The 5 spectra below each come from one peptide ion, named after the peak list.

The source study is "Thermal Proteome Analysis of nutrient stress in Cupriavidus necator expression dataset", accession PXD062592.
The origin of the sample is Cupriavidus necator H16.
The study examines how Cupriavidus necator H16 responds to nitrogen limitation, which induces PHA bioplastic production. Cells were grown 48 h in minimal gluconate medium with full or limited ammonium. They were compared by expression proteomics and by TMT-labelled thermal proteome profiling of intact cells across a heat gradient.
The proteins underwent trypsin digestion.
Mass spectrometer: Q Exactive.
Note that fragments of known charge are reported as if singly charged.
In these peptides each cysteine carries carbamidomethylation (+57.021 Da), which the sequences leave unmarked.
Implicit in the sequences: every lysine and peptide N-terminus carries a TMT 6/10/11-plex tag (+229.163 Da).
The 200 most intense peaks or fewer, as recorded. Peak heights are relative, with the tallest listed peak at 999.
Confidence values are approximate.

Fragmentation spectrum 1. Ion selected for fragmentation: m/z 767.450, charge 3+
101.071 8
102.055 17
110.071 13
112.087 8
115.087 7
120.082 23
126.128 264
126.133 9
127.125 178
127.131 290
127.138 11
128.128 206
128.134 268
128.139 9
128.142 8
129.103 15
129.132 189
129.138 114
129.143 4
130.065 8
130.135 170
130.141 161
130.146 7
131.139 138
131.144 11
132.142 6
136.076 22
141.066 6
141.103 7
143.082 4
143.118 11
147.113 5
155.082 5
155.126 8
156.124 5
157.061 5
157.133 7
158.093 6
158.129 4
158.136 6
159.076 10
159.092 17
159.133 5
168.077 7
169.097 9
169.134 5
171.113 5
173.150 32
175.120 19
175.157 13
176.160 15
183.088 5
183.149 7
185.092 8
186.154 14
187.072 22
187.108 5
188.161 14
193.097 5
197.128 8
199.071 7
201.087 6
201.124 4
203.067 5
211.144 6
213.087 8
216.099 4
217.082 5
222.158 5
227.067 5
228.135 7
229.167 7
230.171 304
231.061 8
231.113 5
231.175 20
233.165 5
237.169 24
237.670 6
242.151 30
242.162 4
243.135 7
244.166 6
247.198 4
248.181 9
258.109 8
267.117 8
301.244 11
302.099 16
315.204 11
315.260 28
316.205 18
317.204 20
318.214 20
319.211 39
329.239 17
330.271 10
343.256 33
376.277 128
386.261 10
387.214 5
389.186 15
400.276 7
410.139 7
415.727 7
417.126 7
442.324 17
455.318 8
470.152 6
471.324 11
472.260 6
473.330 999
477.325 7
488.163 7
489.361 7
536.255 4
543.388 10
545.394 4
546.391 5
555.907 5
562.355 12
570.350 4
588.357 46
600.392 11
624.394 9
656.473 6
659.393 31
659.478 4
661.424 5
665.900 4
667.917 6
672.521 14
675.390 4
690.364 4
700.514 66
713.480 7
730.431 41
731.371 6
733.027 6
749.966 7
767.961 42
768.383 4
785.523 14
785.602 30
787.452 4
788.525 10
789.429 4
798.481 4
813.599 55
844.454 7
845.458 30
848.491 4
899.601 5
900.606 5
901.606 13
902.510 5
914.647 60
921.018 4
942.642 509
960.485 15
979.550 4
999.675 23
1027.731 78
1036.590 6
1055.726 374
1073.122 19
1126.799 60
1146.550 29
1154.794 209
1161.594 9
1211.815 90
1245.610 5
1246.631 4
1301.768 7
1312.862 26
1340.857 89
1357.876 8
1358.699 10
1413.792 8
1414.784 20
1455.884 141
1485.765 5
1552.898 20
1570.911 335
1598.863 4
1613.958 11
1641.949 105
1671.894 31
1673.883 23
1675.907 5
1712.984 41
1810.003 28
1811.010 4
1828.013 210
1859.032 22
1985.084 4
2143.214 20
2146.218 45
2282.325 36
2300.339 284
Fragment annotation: y1 (376.277), y2 (473.330), y2++ (237.169), y3 (588.357), y4 (659.393), y5 (730.431), y6 (845.458), y7 (960.485), y9 (1146.550), y10 (1245.610), y11 (1358.699), y14++ (979.550), b1 (343.256), b2 (700.514), b3 (813.599), b4 (942.642), b5 (1055.726), b6 (1154.794), b7 (1211.815), b8 (1340.857), b9 (1455.884), b10 (1570.911), b11 (1641.949), b12 (1712.984), b13 (1828.013), y2-H2O (455.318), y3-H2O (570.350), b10-H2O (1552.898), b12-NH3++ (848.491), b13-H2O (1810.003), a1 (315.260), a2 (672.521), a3 (785.602), a4 (914.647), a5 (1027.731), a6 (1126.799), a8 (1312.862), a11 (1613.958), precursor (2300.339), internal AA-CO (115.087), internal AA (143.082), internal GE-CO (159.076), internal DP-CO (185.092), internal GE (187.072), internal DD-CO (203.067), internal DP (213.087), internal DD (231.061), internal LE (243.135), internal DAA (258.109), internal GED (302.099), internal GEDD (417.126), internal KLE (600.392), internal KLEL (713.480), imm(E) (102.055), whole tag (230.171), reporter ion (126.128), reporter ion (126.133), reporter ion (127.125), reporter ion (127.131), reporter ion (127.138), reporter ion (128.128), reporter ion (128.134), reporter ion (128.139), reporter ion (128.142), reporter ion (129.132), reporter ion (129.138), reporter ion (129.143), reporter ion (130.135), reporter ion (130.141), reporter ion (130.146), reporter ion (131.139), reporter ion (131.144), reporter ion isotope (132.142), whole tag isotope (231.175), y2++ isotope (237.670), b13-H2O isotope (1811.010)
Sequences that fit:
  IKLELVGEDDAADPK | 0.99
Monoisotopic mass: 2299.3244 Da | Explained intensity: 84% | Protein's organism: Cupriavidus necator | Neutral mass: 2299.328 Da

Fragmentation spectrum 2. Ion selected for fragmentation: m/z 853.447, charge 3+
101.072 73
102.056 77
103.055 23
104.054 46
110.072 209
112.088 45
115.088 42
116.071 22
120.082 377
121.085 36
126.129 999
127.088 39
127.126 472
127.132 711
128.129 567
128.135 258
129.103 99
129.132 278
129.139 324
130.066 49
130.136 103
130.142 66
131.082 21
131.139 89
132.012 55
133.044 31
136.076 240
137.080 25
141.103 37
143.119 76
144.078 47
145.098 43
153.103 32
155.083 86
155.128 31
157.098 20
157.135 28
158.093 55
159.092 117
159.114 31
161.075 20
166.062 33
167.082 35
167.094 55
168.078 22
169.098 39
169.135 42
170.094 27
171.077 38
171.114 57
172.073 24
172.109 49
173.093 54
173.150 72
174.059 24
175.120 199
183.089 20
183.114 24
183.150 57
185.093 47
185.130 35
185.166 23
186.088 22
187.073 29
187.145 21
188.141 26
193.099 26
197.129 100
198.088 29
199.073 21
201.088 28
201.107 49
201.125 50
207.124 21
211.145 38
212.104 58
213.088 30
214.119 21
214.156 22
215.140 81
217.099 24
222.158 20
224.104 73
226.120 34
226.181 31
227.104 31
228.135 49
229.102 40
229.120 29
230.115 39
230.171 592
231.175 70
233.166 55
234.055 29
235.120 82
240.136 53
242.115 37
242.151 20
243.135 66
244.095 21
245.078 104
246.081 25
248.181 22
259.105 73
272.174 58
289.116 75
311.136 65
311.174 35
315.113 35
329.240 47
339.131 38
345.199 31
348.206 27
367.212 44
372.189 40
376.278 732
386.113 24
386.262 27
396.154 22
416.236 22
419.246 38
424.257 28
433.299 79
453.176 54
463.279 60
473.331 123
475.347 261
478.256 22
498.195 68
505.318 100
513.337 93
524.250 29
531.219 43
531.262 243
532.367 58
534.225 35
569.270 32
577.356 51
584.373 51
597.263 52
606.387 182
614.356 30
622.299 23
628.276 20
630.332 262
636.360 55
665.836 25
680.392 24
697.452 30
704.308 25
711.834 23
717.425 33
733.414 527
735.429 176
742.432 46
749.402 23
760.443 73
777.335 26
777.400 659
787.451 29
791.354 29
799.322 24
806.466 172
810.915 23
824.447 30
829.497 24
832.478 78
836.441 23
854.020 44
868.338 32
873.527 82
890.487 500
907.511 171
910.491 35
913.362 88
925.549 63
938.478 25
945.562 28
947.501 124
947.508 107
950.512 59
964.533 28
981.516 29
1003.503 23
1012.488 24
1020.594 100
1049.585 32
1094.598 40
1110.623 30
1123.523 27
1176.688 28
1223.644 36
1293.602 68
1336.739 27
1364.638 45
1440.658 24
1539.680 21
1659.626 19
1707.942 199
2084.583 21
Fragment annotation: y1 (376.278), y2 (475.347), b1 (345.199), b2 (416.236), b3 (531.262), b4 (630.332), b5 (777.400), b6 (890.487), b7 (947.501), y4-H2O (733.414), y4-H2O++ (367.212), a5 (749.402), internal TAG-H2O (212.104), internal AGV (228.135), internal TAG (230.115), imm(E) (102.056), imm(M) (104.054), imm(F) (120.082), imm(C(cam)) (133.044), whole tag (230.171), reporter ion (126.129), reporter ion (127.126), reporter ion (127.132), reporter ion (128.129), reporter ion (128.135), reporter ion (129.132), reporter ion (129.139), reporter ion (130.136), reporter ion (130.142), reporter ion (131.139), imm(F) isotope (121.085), whole tag isotope (231.175)
Sequences that fit:
  DADVFLGCSTAGVLTAEM[+15.9949]VK | 0.90
Monoisotopic mass: 2557.3174 Da | Explained intensity: 51% | Protein's organism: Cupriavidus necator | Neutral mass: 2557.319 Da

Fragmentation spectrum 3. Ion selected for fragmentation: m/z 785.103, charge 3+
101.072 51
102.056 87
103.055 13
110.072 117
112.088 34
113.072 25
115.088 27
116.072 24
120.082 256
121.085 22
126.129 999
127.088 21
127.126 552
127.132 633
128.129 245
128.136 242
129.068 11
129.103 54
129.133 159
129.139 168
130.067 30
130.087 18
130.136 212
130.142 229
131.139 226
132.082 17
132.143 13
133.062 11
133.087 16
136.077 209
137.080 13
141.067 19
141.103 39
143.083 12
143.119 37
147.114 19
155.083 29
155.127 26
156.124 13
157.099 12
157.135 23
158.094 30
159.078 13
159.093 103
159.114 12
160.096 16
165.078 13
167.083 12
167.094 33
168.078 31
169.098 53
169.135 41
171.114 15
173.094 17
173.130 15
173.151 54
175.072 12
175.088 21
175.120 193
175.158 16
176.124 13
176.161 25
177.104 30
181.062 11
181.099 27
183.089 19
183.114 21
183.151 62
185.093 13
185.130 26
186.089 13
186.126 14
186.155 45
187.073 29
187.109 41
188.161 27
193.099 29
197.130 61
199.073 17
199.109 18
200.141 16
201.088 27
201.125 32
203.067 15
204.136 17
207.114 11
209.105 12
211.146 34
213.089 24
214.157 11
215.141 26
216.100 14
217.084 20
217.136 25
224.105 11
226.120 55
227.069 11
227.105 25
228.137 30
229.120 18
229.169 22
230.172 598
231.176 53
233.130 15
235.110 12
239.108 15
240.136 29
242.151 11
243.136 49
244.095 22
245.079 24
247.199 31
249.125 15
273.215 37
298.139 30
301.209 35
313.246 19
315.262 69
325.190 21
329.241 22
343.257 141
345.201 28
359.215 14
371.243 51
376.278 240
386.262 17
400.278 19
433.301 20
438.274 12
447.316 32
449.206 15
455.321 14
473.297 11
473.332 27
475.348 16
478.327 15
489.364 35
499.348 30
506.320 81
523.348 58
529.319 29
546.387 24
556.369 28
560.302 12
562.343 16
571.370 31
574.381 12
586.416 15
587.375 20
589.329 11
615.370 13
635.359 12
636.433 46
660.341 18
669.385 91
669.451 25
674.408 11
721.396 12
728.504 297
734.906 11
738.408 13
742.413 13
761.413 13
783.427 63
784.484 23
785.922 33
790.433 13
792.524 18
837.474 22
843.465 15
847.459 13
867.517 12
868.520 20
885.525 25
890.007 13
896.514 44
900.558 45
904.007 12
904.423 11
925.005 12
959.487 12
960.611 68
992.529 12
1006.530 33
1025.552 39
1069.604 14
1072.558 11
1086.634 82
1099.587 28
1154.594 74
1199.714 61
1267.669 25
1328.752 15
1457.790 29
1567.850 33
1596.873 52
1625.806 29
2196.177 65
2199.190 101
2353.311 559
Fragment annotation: y1 (175.120), y3 (371.243), y3++ (186.126), y4 (728.504), y6 (900.558), y7 (1086.634), y8 (1199.714), y9 (1328.752), y10 (1457.790), b1 (343.257), b2 (506.320), b3 (669.385), b4 (783.427), b5 (896.514), b6 (1025.552), b7 (1154.594), b8 (1267.669), b11 (1625.806), y1-NH3 (158.094), y7-NH3 (1069.604), a1 (315.262), a2 (478.327), a5 (868.520), precursor (2353.311), imm(E) (102.056), imm(R-NH3) (112.088), imm(Y) (136.077), imm(W) (159.093), whole tag (230.172), reporter ion (126.129), reporter ion (127.126), reporter ion (127.132), reporter ion (128.129), reporter ion (128.136), reporter ion (129.133), reporter ion (129.139), reporter ion (130.136), reporter ion (130.142), reporter ion (131.139), reporter ion isotope (132.143), imm(Y) isotope (137.080), imm(W) isotope (160.096), y1 isotope (176.124), whole tag isotope (231.176)
Sequences that fit:
  LYYNLEEIWGDKPVR | 0.99
Monoisotopic mass: 2352.2884 Da | Explained intensity: 62% | Protein's organism: Cupriavidus necator | Neutral mass: 2352.287 Da

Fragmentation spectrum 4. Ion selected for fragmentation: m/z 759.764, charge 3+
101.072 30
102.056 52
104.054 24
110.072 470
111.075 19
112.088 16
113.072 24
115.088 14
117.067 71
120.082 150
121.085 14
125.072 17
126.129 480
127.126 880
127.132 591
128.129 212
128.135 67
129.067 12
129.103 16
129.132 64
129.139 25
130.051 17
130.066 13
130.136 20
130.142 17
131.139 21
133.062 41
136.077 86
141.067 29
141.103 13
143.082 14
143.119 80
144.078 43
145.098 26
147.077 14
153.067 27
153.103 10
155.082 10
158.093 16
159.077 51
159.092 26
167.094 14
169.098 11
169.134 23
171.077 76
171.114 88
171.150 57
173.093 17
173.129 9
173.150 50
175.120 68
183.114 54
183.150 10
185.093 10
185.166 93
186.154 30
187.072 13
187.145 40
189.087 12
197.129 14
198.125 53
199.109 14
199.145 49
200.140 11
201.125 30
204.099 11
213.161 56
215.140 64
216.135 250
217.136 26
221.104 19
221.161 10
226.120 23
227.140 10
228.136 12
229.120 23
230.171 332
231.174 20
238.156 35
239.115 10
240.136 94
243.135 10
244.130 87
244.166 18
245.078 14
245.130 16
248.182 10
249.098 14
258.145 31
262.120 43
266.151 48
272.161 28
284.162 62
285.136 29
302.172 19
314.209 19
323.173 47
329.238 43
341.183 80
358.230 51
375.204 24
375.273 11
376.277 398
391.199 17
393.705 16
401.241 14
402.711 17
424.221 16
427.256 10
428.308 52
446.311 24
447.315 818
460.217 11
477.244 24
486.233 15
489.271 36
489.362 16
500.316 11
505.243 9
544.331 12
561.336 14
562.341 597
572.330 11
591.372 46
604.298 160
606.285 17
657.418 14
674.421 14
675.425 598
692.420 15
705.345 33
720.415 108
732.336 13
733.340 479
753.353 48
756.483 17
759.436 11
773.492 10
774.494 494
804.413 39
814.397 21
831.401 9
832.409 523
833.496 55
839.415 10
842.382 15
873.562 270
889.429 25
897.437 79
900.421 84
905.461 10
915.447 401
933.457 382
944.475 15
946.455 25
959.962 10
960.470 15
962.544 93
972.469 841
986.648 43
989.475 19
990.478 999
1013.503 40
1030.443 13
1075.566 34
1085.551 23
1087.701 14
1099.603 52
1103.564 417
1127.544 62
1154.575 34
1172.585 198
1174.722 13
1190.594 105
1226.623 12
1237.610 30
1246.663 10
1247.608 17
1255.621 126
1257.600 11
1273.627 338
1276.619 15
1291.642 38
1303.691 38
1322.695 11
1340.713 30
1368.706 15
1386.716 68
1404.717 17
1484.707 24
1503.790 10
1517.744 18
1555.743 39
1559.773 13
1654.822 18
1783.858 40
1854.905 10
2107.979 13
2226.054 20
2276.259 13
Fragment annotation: y1 (376.277), y2 (447.315), y3 (562.341), y4 (675.425), y5 (774.494), y6 (873.562), y7 (986.648), y8 (1087.701), y9 (1174.722), b1 (358.230), b2 (489.271), b3 (604.298), b4 (733.340), b5 (832.409), b6 (933.457), b7 (990.478), b8 (1103.564), b9 (1190.594), b10 (1291.642), b11 (1404.717), b12 (1503.790), y3-H2O (544.331), y4-H2O (657.418), y5-H2O (756.483), b5-H2O (814.397), b6-H2O (915.447), b7-H2O (972.469), b8-H2O (1085.551), b9-H2O (1172.585), b10-H2O (1273.627), b11-H2O (1386.716), a4 (705.345), a5 (804.413), a6 (905.461), a8 (1075.566), internal TG-H2O (141.067), internal GL-CO (143.119), internal TG (159.077), internal ST-H2O (171.077), internal GL (171.114), internal VV-CO (171.150), internal VT-CO (173.129), internal VT-H2O (183.114), internal LV-CO (185.166), internal DA (187.072), internal TL-CO (187.145), internal ST (189.087), internal TL-H2O (197.129), internal VV (199.145), internal VT (201.125), internal LV (213.161), internal TL (215.140), internal EV (229.120), internal VTG-H2O (240.136), internal DE (245.078), internal VTG (258.145), internal TGL (272.161), internal LST-H2O (284.162), internal LST (302.172), internal TLV (314.209), internal STLV (401.241), internal VVID (427.256), imm(Q) (101.072), imm(E) (102.056), imm(M) (104.054), whole tag (230.171), reporter ion (126.129), reporter ion (127.126), reporter ion (127.132), reporter ion (128.129), reporter ion (128.135), reporter ion (129.132), reporter ion (129.139), reporter ion (130.136), reporter ion (130.142), reporter ion (131.139), whole tag isotope (231.174)
Sequences that fit:
  QMDEVTGLSTLVVIDAK | 0.99
Monoisotopic mass: 2276.2703 Da | Explained intensity: 75% | Protein's organism: Cupriavidus necator | Neutral mass: 2276.270 Da

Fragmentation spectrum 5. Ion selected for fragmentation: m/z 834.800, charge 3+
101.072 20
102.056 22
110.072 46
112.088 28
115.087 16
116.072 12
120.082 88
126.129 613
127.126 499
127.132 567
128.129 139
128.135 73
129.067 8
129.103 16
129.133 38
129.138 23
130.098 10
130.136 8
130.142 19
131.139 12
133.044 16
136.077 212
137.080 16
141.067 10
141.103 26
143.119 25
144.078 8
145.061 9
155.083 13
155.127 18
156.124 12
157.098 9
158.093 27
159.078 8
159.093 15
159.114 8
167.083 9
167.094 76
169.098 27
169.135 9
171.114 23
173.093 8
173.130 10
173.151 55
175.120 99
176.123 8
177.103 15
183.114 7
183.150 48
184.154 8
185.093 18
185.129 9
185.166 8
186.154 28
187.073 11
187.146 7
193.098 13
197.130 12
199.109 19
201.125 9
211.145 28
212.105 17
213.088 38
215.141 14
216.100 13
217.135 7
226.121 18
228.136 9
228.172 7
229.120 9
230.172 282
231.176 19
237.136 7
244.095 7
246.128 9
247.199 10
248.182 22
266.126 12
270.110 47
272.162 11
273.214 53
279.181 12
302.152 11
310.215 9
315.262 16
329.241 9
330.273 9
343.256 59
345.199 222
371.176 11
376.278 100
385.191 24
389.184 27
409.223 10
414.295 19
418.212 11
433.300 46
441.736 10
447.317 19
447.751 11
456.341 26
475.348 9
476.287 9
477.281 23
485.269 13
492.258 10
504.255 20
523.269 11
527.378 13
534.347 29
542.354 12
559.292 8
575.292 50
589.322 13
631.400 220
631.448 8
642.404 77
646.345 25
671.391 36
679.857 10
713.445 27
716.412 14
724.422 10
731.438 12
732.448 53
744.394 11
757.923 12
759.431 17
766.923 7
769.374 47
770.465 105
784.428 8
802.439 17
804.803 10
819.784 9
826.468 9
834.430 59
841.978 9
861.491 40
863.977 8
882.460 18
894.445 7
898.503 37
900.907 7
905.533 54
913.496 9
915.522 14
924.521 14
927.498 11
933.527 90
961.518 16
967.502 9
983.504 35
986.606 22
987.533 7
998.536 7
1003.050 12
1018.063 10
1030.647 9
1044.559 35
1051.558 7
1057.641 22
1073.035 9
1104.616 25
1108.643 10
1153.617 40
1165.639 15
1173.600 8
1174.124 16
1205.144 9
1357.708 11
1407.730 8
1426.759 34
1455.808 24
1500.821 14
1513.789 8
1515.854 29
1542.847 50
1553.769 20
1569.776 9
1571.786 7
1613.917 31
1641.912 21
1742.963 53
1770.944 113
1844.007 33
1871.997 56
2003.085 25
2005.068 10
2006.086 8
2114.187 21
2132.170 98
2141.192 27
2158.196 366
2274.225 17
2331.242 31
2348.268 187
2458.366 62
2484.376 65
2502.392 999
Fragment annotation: y1 (376.278), y2 (433.300), y3 (534.347), y4 (631.400), y5 (732.448), y6 (861.491), y9 (1104.616), y18 (2158.196), b1 (345.199), b3 (589.322), b4 (646.345), b5 (759.431), b6 (915.522), b11 (1455.808), b12 (1542.847), b13 (1641.912), b14 (1770.944), b15 (1871.997), y14-NH3++ (863.977), y18-NH3 (2141.192), b6-NH3 (898.503), b8-NH3 (1108.643), b15-H2O++ (927.498), a13 (1613.917), a14 (1742.963), a15 (1844.007), precursor (2502.392), internal PFG (302.152), internal PLC (371.176), imm(E) (102.056), imm(R-NH3) (112.088), imm(F) (120.082), imm(C(cam)) (133.044), whole tag (230.172), reporter ion (126.129), reporter ion (127.126), reporter ion (127.132), reporter ion (128.129), reporter ion (128.135), reporter ion (129.133), reporter ion (129.138), reporter ion (130.136), reporter ion (130.142), reporter ion (131.139), whole tag isotope (231.176)
Sequences that fit:
  DPFGIRPLCLGSVETPTGK | 0.99
Monoisotopic mass: 2501.3718 Da | Explained intensity: 59% | Protein's organism: Cupriavidus necator | Neutral mass: 2501.378 Da